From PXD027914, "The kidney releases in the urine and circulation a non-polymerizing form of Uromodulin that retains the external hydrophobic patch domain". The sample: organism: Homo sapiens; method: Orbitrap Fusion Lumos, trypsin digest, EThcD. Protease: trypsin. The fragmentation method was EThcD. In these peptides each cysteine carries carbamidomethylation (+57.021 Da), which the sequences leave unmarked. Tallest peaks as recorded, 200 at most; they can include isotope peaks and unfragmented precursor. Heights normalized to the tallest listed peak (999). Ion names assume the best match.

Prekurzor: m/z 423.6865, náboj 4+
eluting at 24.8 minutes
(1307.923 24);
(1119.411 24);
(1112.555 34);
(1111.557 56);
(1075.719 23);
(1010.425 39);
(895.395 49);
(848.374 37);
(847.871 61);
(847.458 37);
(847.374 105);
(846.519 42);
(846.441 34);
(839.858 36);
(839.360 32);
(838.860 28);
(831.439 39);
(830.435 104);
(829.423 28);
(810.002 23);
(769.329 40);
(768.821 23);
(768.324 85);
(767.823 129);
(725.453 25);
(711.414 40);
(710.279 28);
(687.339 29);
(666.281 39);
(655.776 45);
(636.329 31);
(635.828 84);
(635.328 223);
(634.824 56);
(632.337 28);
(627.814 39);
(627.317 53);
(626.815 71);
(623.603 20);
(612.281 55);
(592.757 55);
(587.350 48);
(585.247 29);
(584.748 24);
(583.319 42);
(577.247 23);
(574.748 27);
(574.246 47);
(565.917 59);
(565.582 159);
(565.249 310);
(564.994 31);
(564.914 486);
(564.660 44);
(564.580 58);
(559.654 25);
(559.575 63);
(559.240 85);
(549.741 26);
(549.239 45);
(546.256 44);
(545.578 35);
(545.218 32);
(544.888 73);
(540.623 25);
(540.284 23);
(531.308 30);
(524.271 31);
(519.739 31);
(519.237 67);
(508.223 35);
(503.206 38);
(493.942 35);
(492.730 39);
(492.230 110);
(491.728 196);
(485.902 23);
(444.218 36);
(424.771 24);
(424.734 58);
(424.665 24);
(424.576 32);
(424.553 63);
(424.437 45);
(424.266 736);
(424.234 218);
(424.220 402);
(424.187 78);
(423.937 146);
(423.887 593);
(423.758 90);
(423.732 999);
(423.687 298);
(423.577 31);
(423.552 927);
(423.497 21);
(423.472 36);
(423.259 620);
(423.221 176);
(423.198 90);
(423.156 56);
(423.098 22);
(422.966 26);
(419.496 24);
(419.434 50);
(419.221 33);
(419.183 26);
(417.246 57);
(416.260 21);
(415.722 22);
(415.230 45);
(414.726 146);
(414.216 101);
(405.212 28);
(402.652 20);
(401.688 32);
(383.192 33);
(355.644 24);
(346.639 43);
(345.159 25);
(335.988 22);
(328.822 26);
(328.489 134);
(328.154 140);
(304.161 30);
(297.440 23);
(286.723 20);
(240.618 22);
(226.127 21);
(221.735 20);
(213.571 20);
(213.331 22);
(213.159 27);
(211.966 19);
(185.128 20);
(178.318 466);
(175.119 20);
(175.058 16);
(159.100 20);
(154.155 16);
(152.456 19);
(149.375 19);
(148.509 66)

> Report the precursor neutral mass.
1690.717 Da, from (m/z − 1.00728) × 4.

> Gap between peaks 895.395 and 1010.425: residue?
Observed 115.030, residue mass 115.027, matched to aspartate (D).

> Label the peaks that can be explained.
{"175.12": "y_1", "491.73": "y_8^2", "328.15": "y_8^3", "592.76": "y_10^2", "503.21": "y_12^3", "159.10": "z_1", "383.19": "z_3", "584.75": "z_10^2", "666.28": "z_11^2", "185.13": "b_2", "345.16": "b_3", "508.22": "b_4", "710.28": "b_6", "612.28": "c_5", "895.40": "c_8", "1010.43": "c_9", "574.25": "c_10^2", "655.78": "c_11^2", "767.82": "c_13^2", "577.25": "b_5-H2O", "419.18": "precursor-H2O^4", "419.43": "precursor-NH3^4", "423.69": "precursor^4", "564.58": "precursor^3", "328.49": "y_8^3 M+1", "328.82": "y_8^3 M+2", "492.23": "y_8^2 M+1", "492.73": "y_8^2 M+2", "574.75": "c_10^2 M+1", "585.25": "z_10^2 M+1", "768.32": "c_13^2 M+1", "768.82": "c_13^2 M+2", "769.33": "c_13^2 M+3"}

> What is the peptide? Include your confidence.
LACYSDPADHYSHR
P(correct): 0.99

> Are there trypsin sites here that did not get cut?
Zero.

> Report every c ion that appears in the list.
c5, c8, c9, c10, c11 and c13.

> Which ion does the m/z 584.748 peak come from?
That peak, m/z 584.748, is z_10^2: the last 10 residues (SDPADHYSHR), charge 2+.